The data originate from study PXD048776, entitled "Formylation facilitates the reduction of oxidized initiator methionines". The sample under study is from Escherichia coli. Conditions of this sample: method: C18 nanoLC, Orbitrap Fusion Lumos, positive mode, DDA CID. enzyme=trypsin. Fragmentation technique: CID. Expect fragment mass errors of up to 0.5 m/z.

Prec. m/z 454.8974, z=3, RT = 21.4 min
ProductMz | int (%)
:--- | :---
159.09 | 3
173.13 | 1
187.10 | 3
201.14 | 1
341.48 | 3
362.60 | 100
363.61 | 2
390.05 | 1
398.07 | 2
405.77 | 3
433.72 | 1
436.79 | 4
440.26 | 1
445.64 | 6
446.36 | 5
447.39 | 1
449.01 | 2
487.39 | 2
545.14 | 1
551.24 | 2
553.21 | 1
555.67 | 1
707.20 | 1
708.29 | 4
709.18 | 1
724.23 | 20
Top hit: RPIQGEEYQSR
Confidence: probable, 90%
Mods: none
Formula: C57H91N19O20
Calculated monoisotopic mass: 1361.6688 Da
Explained intensity: 4%
Cleavages seen: 2 of 10
From protein: Xanthine permease XanQ (xanQ, P67446)
Position in protein: 286-296
Organism: Escherichia coli
Precursor neutral mass: 1361.670 Da
Identified fragments:
- 405.77: b7++
- 487.39: b8++
- 449.01: p-H2O+++